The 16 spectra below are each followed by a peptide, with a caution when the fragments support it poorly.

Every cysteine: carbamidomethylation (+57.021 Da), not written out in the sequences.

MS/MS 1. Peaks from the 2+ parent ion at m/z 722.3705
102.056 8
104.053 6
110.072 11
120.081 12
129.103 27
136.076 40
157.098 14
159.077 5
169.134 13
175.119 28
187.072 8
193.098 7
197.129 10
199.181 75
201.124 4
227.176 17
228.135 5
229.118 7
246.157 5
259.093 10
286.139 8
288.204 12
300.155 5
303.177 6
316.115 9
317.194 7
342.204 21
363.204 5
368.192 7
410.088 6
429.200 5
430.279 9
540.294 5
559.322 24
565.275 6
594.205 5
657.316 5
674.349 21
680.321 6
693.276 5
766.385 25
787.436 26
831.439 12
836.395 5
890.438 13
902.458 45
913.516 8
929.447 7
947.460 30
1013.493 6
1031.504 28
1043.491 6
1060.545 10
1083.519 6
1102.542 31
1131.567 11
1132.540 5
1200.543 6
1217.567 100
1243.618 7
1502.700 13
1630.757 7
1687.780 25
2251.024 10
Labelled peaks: y1 +R at 175.12, y2 +A at 246.16, y3 +A at 317.19, y4 +L at 430.28, y5 +E at 559.32, y6 +D at 674.35, y7 +L at 787.44, y8 +D at 902.46, y9 +E at 1031.50, y10 +A at 1102.54, y11 +D at 1217.57, b2 +LI at 227.18, b3 +D at 342.20, b6 +AED at 657.32, y9-H2O at 1013.49, y11-NH3 at 1200.54, a2 at 199.18, internal-DA-CO at 159.08, internal-DA at 187.07, internal-ID-CO at 201.12, internal-ID at 229.12, internal-IDA at 300.16, internal-DAE at 316.12, internal-IDAE at 429.20, imm. E at 102.06
Likeliest peptide: LIDAEDLDELAAR
ID confidence: confident, 99%
Modifications: none
Chemical formula: C61H102N16O24
Calculated mass: 1442.7253 Da
Organism: Streptomyces rimosus

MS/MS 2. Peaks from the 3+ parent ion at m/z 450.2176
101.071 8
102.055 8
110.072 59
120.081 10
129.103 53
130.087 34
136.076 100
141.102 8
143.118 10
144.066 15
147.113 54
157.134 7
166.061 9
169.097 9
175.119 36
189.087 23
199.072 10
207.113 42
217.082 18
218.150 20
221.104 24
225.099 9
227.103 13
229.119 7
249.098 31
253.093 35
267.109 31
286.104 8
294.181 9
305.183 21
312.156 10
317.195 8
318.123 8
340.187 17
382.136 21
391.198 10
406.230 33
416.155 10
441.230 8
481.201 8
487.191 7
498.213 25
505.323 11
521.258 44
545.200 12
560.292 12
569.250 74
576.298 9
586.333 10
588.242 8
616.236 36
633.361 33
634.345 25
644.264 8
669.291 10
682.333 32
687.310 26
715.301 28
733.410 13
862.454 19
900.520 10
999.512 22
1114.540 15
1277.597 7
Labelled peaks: y1 +K at 147.11, y2 +A at 218.15, y3 +S at 305.18, y4 +T at 406.23, y5 +D at 521.26, y6 +I at 634.35, y7 +V at 733.41, y8 +E at 862.45, y9 +H at 999.51, y10 +D at 1114.54, y11 +Y at 1277.60, b4 at 487.19, b5 +E at 616.24, b6 +V at 715.30, y1-H2O at 129.10, y1-NH3 at 130.09, a2 at 207.11, a5 at 588.24, a6 at 687.31, internal-TS at 189.09, internal-DT-H2O at 199.07, internal-DT at 217.08, internal-DH-CO at 225.10, internal-EV at 229.12, internal-HE-H2O at 249.10, internal-DH at 253.09, internal-HE at 267.11, internal-DHE at 382.14, internal-YDH at 416.16, internal-DHEV at 481.20, internal-YDHE at 545.20, imm. E at 102.06, imm. H at 110.07, imm. Y at 136.08
Likeliest peptide: AYDHEVIDTSAK
ID confidence: confident, 99%
Modifications: none
Chemical formula: C58H89N15O22
Calculated mass: 1347.6307 Da
Organism: Streptomyces rimosus

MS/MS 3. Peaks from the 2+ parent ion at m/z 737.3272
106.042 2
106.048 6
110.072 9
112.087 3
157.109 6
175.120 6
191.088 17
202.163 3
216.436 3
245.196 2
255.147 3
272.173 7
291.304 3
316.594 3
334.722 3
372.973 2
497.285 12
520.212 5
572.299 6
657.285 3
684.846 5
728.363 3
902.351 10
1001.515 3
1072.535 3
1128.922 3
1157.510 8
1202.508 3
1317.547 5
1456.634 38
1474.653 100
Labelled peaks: y1 +R at 175.12, y2 +P at 272.17, y4 +HY at 572.30, y10 at 1157.51, y11 +C at 1317.55, b8 at 902.35, b9^2+ +H at 520.21, y1-H2O at 157.11, y2-NH3 at 255.15, imm. H at 110.07, imm. R-NH3 at 112.09
Likeliest peptide: RCPACGAEHYPR
ID confidence: confident, 99%
Modifications: only the fixed ones
Chemical formula: C60H92N22O18S2
Calculated mass: 1472.6401 Da
Organism: Streptomyces rimosus

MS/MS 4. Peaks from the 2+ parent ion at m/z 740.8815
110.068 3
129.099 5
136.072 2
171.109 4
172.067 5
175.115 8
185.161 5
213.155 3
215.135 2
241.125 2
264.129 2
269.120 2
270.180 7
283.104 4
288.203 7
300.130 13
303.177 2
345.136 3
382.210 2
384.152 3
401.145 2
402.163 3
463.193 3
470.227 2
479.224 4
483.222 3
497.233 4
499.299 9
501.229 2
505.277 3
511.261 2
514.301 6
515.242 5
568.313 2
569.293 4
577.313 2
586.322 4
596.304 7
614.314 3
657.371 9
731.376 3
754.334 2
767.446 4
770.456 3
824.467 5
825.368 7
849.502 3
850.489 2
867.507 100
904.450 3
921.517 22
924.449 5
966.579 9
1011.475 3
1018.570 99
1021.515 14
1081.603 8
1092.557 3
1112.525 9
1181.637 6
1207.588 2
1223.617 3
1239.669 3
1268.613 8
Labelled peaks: y2 +LR at 288.20, y4 +PE at 514.30, y7 +PGV at 767.45, y8 +G at 824.47, y9 +P at 921.52, y10 +P at 1018.57, y11 +Y at 1181.64, b3 +GNQ at 300.13, b4 +Y at 463.19, b3-NH3 at 283.10, internal-PPGPGV at 505.28
Likeliest peptide: GNQYPPGPGVPELR
ID confidence: confident, 99%
Modifications: none
Chemical formula: C66H101N19O20
Calculated mass: 1479.7470 Da
Organism: Streptomyces rimosus

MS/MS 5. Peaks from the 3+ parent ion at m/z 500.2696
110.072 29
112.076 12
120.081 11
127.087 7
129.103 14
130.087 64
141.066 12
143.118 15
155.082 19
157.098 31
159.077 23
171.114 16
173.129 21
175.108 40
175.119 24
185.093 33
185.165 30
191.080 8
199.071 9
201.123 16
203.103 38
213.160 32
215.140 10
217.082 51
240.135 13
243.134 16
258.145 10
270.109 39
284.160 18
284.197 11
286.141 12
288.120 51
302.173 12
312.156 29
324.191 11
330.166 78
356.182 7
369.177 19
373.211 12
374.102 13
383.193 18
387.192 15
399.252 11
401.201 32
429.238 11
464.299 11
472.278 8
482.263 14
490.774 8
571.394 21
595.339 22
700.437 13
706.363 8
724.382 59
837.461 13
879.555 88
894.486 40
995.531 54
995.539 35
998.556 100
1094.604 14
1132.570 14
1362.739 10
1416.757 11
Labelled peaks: y1 +R at 175.12, y10 at 1132.57, imm. H at 110.07, imm. F at 120.08
Likeliest peptide: IPGVASTETHIAFR
ID confidence: tentative, 60%

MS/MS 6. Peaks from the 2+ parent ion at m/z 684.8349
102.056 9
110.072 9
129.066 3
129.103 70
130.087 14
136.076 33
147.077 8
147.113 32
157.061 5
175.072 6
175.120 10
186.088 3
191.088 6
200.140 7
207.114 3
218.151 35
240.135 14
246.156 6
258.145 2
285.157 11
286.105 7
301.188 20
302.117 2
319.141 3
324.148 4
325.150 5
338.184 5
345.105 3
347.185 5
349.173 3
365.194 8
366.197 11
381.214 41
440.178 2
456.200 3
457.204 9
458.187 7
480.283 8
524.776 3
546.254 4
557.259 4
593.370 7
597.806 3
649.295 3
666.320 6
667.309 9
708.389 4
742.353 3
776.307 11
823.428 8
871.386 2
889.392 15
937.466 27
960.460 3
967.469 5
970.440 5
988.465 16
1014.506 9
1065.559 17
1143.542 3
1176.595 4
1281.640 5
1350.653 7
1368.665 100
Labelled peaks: y1 +K at 147.11, y2 +A at 218.15, y3 +Y at 381.21, y4 +V at 480.28, y5 +L at 593.37, y6 +D at 708.39, y7 +D at 823.43, y8 +N at 937.47, y9 +K at 1065.56, y10^2+ +E at 597.81, y11 +S at 1281.64, b2 +SS at 175.07, b5 +EKN at 546.25, b7 +DD at 776.31, b8 +L at 889.39, b9 +V at 988.47, y1-H2O at 129.10, y1-NH3 at 130.09, y2-H2O at 200.14, y9-NH3^2+ at 524.78, y10-H2O at 1176.60, b2-H2O at 157.06, b3-H2O at 286.11, b8-H2O at 871.39, a2 at 147.08, a9 at 960.46, precursor at 1368.67, internal-EK-H2O at 240.14, internal-EK at 258.15, internal-NDD at 345.11, internal-NDDL at 458.19, imm. E at 102.06, imm. Y at 136.08
Likeliest peptide: SSEKNDDLVYAK
ID confidence: confident, 99%
Modifications: none
Chemical formula: C58H93N15O23
Calculated mass: 1367.6569 Da
Organism: Streptomyces rimosus

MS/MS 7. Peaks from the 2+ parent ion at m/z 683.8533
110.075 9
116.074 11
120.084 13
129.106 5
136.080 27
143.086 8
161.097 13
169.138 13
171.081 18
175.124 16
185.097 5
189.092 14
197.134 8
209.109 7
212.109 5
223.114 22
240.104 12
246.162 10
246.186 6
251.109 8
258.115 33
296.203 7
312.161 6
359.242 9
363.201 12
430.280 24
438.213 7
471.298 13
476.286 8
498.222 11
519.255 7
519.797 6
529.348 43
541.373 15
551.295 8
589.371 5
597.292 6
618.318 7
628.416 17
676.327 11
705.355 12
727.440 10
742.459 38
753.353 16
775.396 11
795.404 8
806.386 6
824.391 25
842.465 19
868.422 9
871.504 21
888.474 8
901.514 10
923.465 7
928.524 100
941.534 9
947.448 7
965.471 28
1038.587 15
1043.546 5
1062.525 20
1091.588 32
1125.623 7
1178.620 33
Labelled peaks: y3 +LAR at 359.24, y4 +A at 430.28, y5 +V at 529.35, y6 +V at 628.42, y7 +N at 742.46, y8 +E at 871.50, y9 +G at 928.52, y10 +Y at 1091.59, y11 +S at 1178.62
Likeliest peptide: STSYGENVVALAR
ID confidence: confident, 99%
Modifications: none
Chemical formula: C58H95N17O21
Calculated mass: 1365.6888 Da
Organism: Streptomyces rimosus

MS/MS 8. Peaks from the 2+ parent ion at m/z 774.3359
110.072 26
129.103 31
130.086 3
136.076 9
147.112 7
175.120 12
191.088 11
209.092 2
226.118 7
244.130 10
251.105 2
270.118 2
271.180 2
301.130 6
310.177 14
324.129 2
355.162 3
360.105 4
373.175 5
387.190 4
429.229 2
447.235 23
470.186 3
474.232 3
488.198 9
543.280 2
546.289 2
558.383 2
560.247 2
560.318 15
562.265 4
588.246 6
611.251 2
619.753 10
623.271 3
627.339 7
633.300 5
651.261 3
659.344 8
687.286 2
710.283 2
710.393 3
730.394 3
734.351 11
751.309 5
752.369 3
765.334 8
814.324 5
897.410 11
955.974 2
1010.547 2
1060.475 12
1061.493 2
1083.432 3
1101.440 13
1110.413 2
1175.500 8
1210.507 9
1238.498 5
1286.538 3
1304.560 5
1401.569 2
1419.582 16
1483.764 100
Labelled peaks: y1 +K at 147.11, y2 +Y at 310.18, y3 +H at 447.24, y4 +D at 562.27, y5 +A at 633.30, y6 +T at 734.35, y7 +Y at 897.41, y8 +Y at 1060.48, y9 +D at 1175.50, y9^2+ at 588.25, y10 +E at 1304.56, y11 +D at 1419.58, y11^2+ at 710.28, b2 +KD at 244.13, b3 +E at 373.18, b4 +D at 488.20, b5 +Y at 651.26, b6 +Y at 814.32, b9 +TAD at 1101.44, b10 +H at 1238.50, b10^2+ at 619.75, b11 +Y at 1401.57, y1-H2O at 129.10, y1-NH3 at 130.09, y10-H2O at 1286.54, b2-H2O at 226.12, b3-H2O at 355.16, b4-H2O at 470.19, b9-H2O at 1083.43, a5 at 623.27, a10 at 1210.51, precursor-H2O^2+ at 765.33, internal-HY at 301.13, internal-ADH at 324.13, internal-DED at 360.11, imm. H at 110.07, imm. Y at 136.08
Likeliest peptide: KDEDYYTADHYK
ID confidence: confident, 99%
Modifications: none
Chemical formula: C69H94N16O25
Calculated mass: 1546.6576 Da
Organism: Streptomyces rimosus

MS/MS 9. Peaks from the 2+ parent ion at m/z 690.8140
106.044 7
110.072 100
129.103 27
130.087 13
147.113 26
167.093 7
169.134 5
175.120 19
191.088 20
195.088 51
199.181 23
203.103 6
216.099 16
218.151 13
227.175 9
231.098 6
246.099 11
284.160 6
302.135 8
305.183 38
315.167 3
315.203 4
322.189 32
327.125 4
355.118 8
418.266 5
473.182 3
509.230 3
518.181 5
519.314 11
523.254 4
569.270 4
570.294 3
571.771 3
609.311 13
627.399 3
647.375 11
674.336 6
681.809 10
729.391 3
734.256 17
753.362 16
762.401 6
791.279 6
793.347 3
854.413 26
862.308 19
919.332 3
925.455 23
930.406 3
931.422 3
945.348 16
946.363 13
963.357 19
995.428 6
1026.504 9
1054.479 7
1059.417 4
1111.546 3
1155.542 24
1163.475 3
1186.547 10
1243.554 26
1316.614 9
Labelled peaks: y1 +K at 147.11, y2 +A at 218.15, y3 +S at 305.18, y4 +I at 418.27, y5 +T at 519.31, y7 +GA at 647.38, y8 +D at 762.40, y10 +YT at 1026.50, y11 +C at 1186.55, y12 +G at 1243.55, b2 +HG at 195.09, b3 +C at 355.12, b4 +Y at 518.18, b6 +TD at 734.26, b7 +G at 791.28, b8 +A at 862.31, b9 +T at 963.36, b11 +IS at 1163.48, y1-H2O at 129.10, y1-NH3 at 130.09, b9-H2O at 945.35, b9-H2O^2+ at 473.18, a2 at 167.09, a3 at 327.13, precursor-H2O^2+ at 681.81, imm. H at 110.07
Likeliest peptide: HGCYTDGATISAK
ID confidence: confident, 99%
Modifications: only the fixed ones
Chemical formula: C57H89N17O21S
Calculated mass: 1379.6140 Da
Organism: Streptomyces rimosus

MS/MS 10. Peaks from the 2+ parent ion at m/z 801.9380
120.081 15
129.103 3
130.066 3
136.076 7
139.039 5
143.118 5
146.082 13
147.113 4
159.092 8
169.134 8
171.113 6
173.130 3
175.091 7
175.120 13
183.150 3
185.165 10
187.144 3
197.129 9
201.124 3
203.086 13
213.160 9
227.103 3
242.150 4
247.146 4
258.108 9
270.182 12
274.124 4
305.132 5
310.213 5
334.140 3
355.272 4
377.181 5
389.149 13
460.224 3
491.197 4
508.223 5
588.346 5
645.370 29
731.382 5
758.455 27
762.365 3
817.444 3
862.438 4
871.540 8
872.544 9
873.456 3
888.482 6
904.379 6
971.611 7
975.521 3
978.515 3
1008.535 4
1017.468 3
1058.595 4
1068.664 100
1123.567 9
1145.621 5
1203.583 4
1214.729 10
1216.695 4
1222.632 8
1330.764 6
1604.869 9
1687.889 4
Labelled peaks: y1 +R at 175.12, y6 at 588.35, y7 +G at 645.37, y8 +L at 758.46, y9 +I at 871.54, y12 +FPV at 1214.73, b2 +MA at 203.09, b3 +A at 274.12, b4 +D at 389.15, a2 at 175.09, internal-AAD at 258.11, internal-PVI at 310.21, internal-ADF at 334.14, imm. F at 120.08
Likeliest peptide: MAADFPVILGGAALTR
ID confidence: confident, 99%
Modifications: none
Chemical formula: C72H119N19O20S
Calculated mass: 1601.8599 Da
Organism: Streptomyces rimosus

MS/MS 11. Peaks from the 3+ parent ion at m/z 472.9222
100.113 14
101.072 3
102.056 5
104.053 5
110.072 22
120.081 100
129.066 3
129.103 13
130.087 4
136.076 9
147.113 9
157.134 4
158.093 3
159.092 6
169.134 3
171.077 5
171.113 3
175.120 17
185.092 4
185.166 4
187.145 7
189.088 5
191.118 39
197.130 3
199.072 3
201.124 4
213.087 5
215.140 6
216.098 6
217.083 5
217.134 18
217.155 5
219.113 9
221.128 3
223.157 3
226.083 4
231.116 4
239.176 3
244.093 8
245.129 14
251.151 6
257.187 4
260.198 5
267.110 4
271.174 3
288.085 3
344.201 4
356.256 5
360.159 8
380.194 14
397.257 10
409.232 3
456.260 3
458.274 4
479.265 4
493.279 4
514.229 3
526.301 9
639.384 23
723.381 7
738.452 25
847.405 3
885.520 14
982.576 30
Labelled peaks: y1 +K at 147.11, y2 +I at 260.20, y3 +H at 397.26, y4 +E at 526.30, y5 +L at 639.38, y6 +V at 738.45, y7 +F at 885.52, y8 +P at 982.58, b2 +AF at 219.11, y1-H2O at 129.10, y1-NH3 at 130.09, b5-H2O at 514.23, a2 at 191.12, internal-DP-CO at 185.09, internal-TD-CO at 189.09, internal-TD-H2O at 199.07, internal-DP at 213.09, internal-TD at 217.08, internal-PF-CO at 217.13, internal-HI-CO at 223.16, internal-PF at 245.13, internal-HI at 251.15, internal-EH at 267.11, internal-DPF at 360.16, internal-LEH at 380.19, internal-VLEH at 479.27, internal-LEHI at 493.28, internal-PFVLEH at 723.38, imm. E at 102.06, imm. H at 110.07, imm. F at 120.08
Likeliest peptide: AFTDPFVLEHIK
ID confidence: confident, 99%
Modifications: none
Chemical formula: C68H101N15O18
Calculated mass: 1415.7449 Da
Organism: Streptomyces rimosus

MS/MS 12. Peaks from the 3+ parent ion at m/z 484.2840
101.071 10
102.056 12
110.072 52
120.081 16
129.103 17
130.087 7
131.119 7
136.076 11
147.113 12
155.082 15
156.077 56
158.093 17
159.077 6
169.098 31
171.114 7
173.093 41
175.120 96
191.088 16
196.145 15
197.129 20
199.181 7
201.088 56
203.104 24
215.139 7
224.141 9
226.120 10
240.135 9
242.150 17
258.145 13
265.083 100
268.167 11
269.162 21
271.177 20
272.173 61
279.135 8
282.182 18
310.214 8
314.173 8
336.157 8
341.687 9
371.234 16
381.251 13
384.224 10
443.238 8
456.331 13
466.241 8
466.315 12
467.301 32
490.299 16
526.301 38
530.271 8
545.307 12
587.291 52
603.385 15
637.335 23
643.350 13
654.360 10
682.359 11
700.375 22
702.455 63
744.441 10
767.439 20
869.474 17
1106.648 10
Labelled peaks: y1 +R at 175.12, y4 +GPN at 443.24, y5 +S at 530.27, y6 +G at 587.29, y7 +L at 700.38, b2 +EK at 258.15, y1-NH3 at 158.09, y7-H2O at 682.36, y7-H2O^2+ at 341.69, b2-H2O at 240.14, b3-H2O^2+ at 169.10, a1 at 102.06, internal-PAV at 268.17, internal-PAVI at 381.25
Likeliest peptide: EKPAVIILGSGPNR
ID confidence: fairly confident, 90%
Modifications: none
Chemical formula: C64H111N19O19
Calculated mass: 1449.8304 Da
Organism: Streptomyces rimosus

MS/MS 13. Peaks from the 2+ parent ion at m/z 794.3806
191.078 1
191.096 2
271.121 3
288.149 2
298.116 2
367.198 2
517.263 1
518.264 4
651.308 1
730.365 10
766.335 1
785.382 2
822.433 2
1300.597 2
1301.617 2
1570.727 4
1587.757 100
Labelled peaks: y8 at 822.43, y12 at 1300.60, b2 +MR at 288.15, b5 +PHE at 651.31, b6 +D at 766.34, b2-NH3 at 271.12, b3-H2O at 367.20, precursor-H2O^2+ at 785.38, precursor at 1587.76
Likeliest peptide: MRPHEDTTGTLSSR
ID confidence: tentative, 60%

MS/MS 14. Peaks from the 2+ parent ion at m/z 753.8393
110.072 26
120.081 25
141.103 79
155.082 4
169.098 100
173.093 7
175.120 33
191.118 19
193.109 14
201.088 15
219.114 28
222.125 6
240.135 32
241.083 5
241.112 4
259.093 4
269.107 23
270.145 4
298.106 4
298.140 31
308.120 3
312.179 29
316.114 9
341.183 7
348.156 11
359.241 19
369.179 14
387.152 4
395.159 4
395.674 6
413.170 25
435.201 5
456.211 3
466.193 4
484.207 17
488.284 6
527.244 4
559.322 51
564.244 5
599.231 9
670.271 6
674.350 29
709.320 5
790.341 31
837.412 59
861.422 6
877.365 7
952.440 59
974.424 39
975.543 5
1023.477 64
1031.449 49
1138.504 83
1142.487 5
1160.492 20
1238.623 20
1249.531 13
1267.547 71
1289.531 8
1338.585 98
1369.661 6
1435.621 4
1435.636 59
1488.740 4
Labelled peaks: y1 +R at 175.12, y3 +AL at 359.24, y4 +E at 488.28, y5 +A at 559.32, y6 +D at 674.35, y7 +Y at 837.41, y8 +D at 952.44, y9 +A at 1023.48, y10 +D at 1138.50, y11 +E at 1267.55, y12 +A at 1338.59, y13 +P at 1435.64, b2 +AP at 169.10, b3 +A at 240.14, b4 +E at 369.18, b5 +D at 484.21, b7 +AD at 670.27, y11-H2O at 1249.53, y13-H2O^2+ at 709.32, b3-H2O at 222.13, b5-H2O at 466.19, a2 at 141.10, a4 at 341.18, a5 at 456.21, internal-AE-CO at 173.09, internal-AE at 201.09, internal-AED-H2O at 298.11, internal-PAE at 298.14, internal-AED at 316.11, internal-AEDA at 387.15, internal-PAED at 413.17, internal-PAEDAD at 599.23
Likeliest peptide: APAEDADYDAEALR
ID confidence: confident, 99%
Modifications: none
Chemical formula: C63H95N17O26
Calculated mass: 1505.6634 Da
Organism: Streptomyces rimosus

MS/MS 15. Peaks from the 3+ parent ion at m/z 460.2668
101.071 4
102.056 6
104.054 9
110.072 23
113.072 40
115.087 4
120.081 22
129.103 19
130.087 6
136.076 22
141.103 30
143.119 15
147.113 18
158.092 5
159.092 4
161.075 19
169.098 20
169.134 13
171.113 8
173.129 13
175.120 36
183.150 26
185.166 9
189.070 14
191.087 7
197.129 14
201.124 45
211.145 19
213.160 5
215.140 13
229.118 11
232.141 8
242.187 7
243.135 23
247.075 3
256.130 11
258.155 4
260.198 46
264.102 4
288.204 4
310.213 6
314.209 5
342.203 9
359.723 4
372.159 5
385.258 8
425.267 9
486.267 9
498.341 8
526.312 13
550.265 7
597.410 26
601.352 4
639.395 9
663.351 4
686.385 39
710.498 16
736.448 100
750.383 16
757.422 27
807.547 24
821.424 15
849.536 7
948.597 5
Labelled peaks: y1 +R at 175.12, y2 +I at 288.20, y3 +H at 425.27, y4 +T at 526.31, y5 +L at 639.40, y6 +P at 736.45, y7 +L at 849.54, y8 +V at 948.60, b2 +GM at 189.07, y1-NH3 at 158.09, y6-H2O^2+ at 359.72, a2 at 161.08, internal-VLP at 310.21, internal-LEV at 342.20, imm. E at 102.06, imm. M at 104.05, imm. H at 110.07
Likeliest peptide: GMLEVLPLTHIR
ID confidence: confident, 99%
Modifications: none
Chemical formula: C62H107N17O16S
Calculated mass: 1377.7802 Da
Organism: Streptomyces rimosus

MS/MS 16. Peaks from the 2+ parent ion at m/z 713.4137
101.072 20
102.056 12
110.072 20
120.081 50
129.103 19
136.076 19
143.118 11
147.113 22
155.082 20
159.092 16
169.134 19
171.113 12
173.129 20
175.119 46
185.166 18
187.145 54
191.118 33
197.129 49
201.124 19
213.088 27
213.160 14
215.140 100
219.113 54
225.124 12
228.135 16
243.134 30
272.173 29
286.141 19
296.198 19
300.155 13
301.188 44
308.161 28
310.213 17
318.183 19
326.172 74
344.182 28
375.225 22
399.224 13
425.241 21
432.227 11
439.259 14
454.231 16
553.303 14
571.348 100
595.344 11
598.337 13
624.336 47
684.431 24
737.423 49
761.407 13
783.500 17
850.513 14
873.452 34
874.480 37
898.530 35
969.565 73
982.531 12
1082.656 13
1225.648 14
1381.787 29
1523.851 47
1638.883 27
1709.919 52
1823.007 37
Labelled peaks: y1 +K at 147.11, y3 +VE at 375.23, y5 +PV at 571.35, y6 +L at 684.43, y7 +V at 783.50, y8 +D at 898.53, y9 +A at 969.57, y10 +I at 1082.66, b2 +EI at 243.13, b3 +T at 344.18, y1-H2O at 129.10, b2-H2O at 225.12, b3-H2O at 326.17, b4-H2O at 439.26, a1 at 102.06, a2 at 215.14, internal-ADV at 286.14, internal-PVV at 296.20, internal-IAD at 300.16, internal-VLP at 310.21, internal-IADV at 399.22, internal-DVLP at 425.24
Likeliest peptide: EITIADVLPVVEK
ID confidence: confident, 99%
Modifications: none
Chemical formula: C65H112N14O21
Calculated mass: 1424.8126 Da
Organism: Streptomyces rimosus

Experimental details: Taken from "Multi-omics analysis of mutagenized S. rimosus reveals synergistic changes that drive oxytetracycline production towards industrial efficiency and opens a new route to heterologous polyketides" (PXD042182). This sample is of Streptomyces rimosus subsp. rimosus origin. Multi-omics comparison of wild-type Streptomyces rimosus with a classical-mutagenesis oxytetracycline hyperproducer, and a derivative in which the oxytetracycline cluster was deleted, grown in mannitol minimal medium. Label-free proteomes were taken during the oxytetracycline production phase (24 h) in biological triplicates. The runs here are MaxQuant peak-list partitions that each contain spectra from all samples. Cleaved with trypsin. The instrument in this experiment was Q Exactive HF. The peak lists were processed by MaxQuant, which moves fragments of known charge to their 1+ m/z.